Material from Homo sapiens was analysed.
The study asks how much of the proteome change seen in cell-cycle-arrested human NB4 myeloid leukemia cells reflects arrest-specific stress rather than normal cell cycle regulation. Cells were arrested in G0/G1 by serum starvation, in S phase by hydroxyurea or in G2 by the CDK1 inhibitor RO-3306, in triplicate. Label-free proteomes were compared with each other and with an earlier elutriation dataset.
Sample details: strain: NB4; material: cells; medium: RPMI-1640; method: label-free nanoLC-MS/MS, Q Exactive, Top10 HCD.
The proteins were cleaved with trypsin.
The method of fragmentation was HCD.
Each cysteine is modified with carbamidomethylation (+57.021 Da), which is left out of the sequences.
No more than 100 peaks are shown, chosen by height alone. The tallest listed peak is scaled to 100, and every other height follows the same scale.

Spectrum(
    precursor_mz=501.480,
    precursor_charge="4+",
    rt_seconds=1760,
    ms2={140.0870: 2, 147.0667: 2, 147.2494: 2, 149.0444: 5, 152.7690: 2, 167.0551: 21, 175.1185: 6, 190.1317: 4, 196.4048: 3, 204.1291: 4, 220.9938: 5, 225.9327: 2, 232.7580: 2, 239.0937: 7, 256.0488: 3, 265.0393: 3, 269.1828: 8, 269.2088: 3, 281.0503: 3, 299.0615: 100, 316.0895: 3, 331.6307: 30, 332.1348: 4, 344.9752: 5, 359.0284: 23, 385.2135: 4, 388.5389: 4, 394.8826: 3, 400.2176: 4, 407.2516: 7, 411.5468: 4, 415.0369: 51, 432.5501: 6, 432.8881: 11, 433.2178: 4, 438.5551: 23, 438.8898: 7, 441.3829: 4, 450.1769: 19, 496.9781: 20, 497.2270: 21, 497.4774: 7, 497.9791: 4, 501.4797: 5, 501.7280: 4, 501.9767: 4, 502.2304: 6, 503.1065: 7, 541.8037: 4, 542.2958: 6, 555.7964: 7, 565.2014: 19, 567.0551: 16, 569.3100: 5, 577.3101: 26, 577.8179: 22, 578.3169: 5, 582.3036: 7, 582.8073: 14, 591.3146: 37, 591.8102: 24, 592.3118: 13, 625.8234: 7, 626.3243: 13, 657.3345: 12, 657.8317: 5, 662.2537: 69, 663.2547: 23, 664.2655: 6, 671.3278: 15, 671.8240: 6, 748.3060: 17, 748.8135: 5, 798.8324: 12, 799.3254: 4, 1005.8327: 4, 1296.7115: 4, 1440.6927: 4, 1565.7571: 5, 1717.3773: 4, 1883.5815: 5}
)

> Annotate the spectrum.
m/z 175.1185: y1
m/z 204.1291: b3^2
m/z 331.6307: y5^2
m/z 332.1348: y5^2+i
m/z 407.2516: b3
m/z 450.1769: y3
m/z 496.9781: p-H2O^4
m/z 497.2270: p-NH3^4
m/z 497.4774: p-NH3^4+i
m/z 501.4797: p^4
m/z 501.7280: p^4+i
m/z 501.9767: p^4+2i
m/z 502.2304: p^4+3i
m/z 555.7964: b9^2
m/z 565.2014: y4
m/z 582.3036: b10-H2O^2
m/z 582.8073: b10-NH3^2
m/z 591.3146: b10^2
m/z 662.2537: y5
m/z 663.2547: y5+i
m/z 671.3278: b11^2
m/z 671.8240: b11^2+i
m/z 748.3060: y12^2
m/z 748.8135: y12^2+i
m/z 798.8324: y13^2

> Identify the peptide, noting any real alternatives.
RIHTGERPYACPDCDR (confidence 99%)

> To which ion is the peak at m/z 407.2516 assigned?
m/z: 407.2516 | Ion: b3 | Description: the first 3 residues (RIH), charge 1+

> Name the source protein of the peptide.
DNA-binding protein REPIN1 (REPIN1, Q9BWE0), residues 507 to 522.

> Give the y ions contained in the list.
y1, y3, y4, y5, y12 and y13.

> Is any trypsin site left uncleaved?
1 altogether: after R1.